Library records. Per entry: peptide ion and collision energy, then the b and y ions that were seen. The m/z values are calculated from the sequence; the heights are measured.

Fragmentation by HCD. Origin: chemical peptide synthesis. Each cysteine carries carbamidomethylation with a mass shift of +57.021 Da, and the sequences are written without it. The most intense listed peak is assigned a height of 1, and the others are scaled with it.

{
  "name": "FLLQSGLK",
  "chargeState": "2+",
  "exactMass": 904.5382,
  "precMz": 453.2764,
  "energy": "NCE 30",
  "ions": [[147.11,0.040,"y1"],[260.20,0.020,"y2"],[261.16,0.200,"b2"],[317.22,0.040,"y3"],[323.20,0.020,"y6^2"],[379.74,0.010,"y7^2"],[404.25,0.160,"y4"],[532.31,0.140,"y5"],[645.39,1.000,"y6"],[758.48,0.220,"y7"]]
}

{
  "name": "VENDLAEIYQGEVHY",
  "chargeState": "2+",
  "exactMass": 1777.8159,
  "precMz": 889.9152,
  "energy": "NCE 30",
  "ions": [[182.08,0.040,"y1"],[229.12,0.740,"b2"],[319.14,0.950,"y2"],[343.16,0.590,"b3"],[418.21,0.320,"y3"],[458.19,0.710,"b4"],[547.25,0.100,"y4"],[571.27,0.170,"b5"],[604.27,0.590,"y5"],[642.31,0.140,"b6"],[732.33,0.220,"y6"],[771.35,0.130,"b7"],[884.44,0.050,"b8"],[895.39,1.000,"y7"],[1008.48,0.510,"y8"],[1047.50,0.020,"b9"],[1137.52,0.630,"y9"],[1208.56,0.840,"y10"],[1321.64,0.190,"y11"],[1436.67,0.100,"y12"],[1550.71,0.120,"y13"],[1679.75,0.010,"y14"]]
}

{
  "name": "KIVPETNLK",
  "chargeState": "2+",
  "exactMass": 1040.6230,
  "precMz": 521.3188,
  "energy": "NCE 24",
  "ions": [[242.19,0.133,"b2"],[341.25,0.333,"b3"],[701.38,1.000,"y6"],[800.45,0.600,"y7"],[913.54,0.333,"y8"]]
}

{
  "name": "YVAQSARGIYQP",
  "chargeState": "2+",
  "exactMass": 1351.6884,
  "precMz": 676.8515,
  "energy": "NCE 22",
  "ions": [[116.07,0.450,"y1"],[244.13,0.140,"y2"],[263.14,0.300,"b2"],[334.18,0.090,"b3"],[407.19,0.100,"y3"],[462.23,0.080,"b4"],[473.76,0.060,"b9^2"],[520.28,0.010,"y4"],[545.79,0.060,"y10^2"],[549.27,0.020,"b5"],[555.29,0.200,"b10^2"],[619.32,1.000,"b11^2"],[620.30,0.010,"b6"],[733.40,0.030,"y6"],[776.40,0.090,"b7"],[804.44,0.040,"y7"],[833.43,0.020,"b8"],[891.47,0.090,"y8"],[946.51,0.300,"b9"],[1019.53,0.060,"y9"],[1090.56,0.180,"y10"],[1109.57,0.340,"b10"],[1237.63,0.350,"b11"]]
}

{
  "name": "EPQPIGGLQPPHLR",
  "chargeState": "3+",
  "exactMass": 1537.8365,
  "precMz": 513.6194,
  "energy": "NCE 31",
  "ions": [[175.12,0.090,"y1"],[227.10,0.010,"b2"],[261.66,0.030,"y4^2"],[288.20,0.030,"y2"],[310.19,0.210,"y5^2"],[355.16,0.030,"b3"],[374.22,0.010,"y6^2"],[425.26,0.040,"y3"],[459.27,0.020,"y8^2"],[487.78,0.180,"y9^2"],[522.31,0.180,"y4"],[544.32,0.050,"y10^2"],[592.85,0.210,"y11^2"],[619.37,1.000,"y5"],[622.32,0.020,"b6"],[679.34,0.070,"b7"],[747.43,0.100,"y6"],[792.43,0.040,"b8"],[917.53,0.020,"y8"],[920.48,0.010,"b9"],[974.55,0.160,"y9"],[1087.64,0.030,"y10"]]
}

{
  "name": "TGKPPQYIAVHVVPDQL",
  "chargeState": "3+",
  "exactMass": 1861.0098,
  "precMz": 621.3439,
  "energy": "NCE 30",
  "ions": [[132.10,0.610,"y1"],[159.08,0.050,"b2"],[260.16,0.100,"y2"],[287.17,0.330,"b3"],[305.17,0.110,"b6^2"],[375.19,0.030,"y3"],[384.22,0.110,"b4"],[386.70,0.070,"b7^2"],[443.25,0.030,"b8^2"],[472.24,0.330,"y4"],[478.76,0.040,"b9^2"],[481.28,0.030,"b5"],[489.27,0.020,"y9^2"],[528.30,0.040,"b10^2"],[571.31,0.020,"y5"],[596.83,0.850,"b11^2"],[609.34,0.140,"b6"],[646.36,1.000,"b12^2"],[695.90,0.930,"b13^2"],[744.42,0.030,"b14^2"],[772.40,0.170,"b7"],[801.94,0.240,"b15^2"],[807.44,0.020,"y7"],[852.48,0.040,"y15^2"],[865.96,0.120,"b16^2"],[885.48,0.040,"b8"],[906.50,0.110,"y8"],[956.52,0.040,"b9"],[977.54,0.030,"y9"],[1055.59,0.160,"b10"],[1192.65,0.020,"b11"],[1291.72,0.040,"b12"],[1390.78,0.070,"b13"]]
}